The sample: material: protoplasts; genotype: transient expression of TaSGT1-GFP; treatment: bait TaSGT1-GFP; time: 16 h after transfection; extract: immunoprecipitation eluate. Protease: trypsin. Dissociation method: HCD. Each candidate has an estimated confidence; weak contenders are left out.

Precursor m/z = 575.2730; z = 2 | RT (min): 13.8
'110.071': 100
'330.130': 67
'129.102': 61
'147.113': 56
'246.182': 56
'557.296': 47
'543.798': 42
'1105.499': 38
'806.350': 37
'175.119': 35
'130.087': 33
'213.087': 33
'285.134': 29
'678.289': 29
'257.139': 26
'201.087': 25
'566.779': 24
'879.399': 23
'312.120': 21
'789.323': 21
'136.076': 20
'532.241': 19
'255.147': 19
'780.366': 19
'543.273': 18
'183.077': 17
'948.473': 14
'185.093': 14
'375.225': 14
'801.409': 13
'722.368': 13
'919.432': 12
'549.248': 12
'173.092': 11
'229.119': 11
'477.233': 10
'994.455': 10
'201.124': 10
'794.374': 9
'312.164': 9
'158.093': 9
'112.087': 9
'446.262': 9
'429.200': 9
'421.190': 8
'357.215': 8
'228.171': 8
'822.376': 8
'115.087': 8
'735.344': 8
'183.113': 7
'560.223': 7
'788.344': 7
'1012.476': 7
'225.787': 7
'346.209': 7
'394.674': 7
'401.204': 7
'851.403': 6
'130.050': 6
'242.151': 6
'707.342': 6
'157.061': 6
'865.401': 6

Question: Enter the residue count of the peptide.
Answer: Length: 9 residues.

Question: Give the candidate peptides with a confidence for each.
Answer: HFM(+15.99)QLSNEK - high, 99%

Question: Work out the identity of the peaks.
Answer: 110.071 (H immonium) | 129.102 (y1-H2O) | 130.087 (y1-NH3) | 147.113 (y1) | 257.139 (a2) | 285.134 (b2) | 477.233 (y4) | 543.273 (precursor-CH4SO^2+) | 560.223 (b4) | 801.409 (y7-CH4SO) | 865.401 (y7) | 948.473 (y8-CH4SO) | 994.455 (y8-H2O) | 1012.476 (y8)

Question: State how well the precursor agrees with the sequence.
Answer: Compared with the calculated m/z (575.2715), the error amounts to +2.6 ppm.

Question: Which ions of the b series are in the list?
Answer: b2 and b4.

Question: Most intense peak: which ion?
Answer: What appears at m/z 110.071 is H immonium, namely the immonium ion of histidine.

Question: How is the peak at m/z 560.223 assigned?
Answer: The ion b4 gives the peak at m/z 560.223; it corresponds to the first 4 residues (HFMQ), charge 1+.